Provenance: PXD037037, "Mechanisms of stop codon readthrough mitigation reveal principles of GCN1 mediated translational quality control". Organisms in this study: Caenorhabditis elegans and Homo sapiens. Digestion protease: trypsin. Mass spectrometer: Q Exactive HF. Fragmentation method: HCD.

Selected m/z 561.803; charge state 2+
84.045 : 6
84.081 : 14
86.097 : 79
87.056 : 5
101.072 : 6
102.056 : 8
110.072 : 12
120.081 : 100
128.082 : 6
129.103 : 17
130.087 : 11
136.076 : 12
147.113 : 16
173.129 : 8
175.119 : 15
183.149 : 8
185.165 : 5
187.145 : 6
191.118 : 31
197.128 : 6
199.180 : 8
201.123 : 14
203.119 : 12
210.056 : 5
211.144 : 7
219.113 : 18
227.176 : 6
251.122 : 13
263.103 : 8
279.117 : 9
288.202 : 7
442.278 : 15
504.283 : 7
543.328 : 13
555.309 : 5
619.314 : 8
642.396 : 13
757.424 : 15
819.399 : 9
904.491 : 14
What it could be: {"AFFDVTPIGR": "likely", "AFFDVTPLGR": "unlikely"}
Precursor neutral mass: 1121.591 Da
Peak annotations (top candidate): imm F (120.08); imm L/I (86.10); a2 (191.12); b2 (219.11); y7 (757.42); y1 (175.12); y4 (442.28); internal-VT (201.12); y8 (904.49); y6 (642.40); y5 (543.33); internal-FD (263.10); internal-PI-CO (183.15); internal-VT-CO (173.13); internal-PI (211.14)